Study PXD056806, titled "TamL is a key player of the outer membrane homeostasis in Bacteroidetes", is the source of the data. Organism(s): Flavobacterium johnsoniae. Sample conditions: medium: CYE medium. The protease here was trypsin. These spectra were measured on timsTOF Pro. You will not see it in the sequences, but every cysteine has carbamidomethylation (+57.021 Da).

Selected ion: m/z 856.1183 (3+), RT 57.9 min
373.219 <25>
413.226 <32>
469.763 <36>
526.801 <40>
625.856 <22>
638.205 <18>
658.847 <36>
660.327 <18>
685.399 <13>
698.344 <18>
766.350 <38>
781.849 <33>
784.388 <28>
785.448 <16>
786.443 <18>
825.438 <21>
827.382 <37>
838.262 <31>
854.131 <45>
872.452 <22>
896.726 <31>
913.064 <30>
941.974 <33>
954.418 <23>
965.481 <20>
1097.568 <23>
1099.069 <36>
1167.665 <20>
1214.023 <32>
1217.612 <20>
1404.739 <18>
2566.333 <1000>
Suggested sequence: RTGYPHLLPITNSDSQTGGVVPTR (confidence 60%)
Observed mass: 2565.333 Da
Identified fragments: 373.219 is y3, 413.226 is b7^2, 469.763 is b8^2, 685.399 is y7, 786.443 is y8, 825.438 is b7, 1097.568 is b21^2, 2566.333 is parent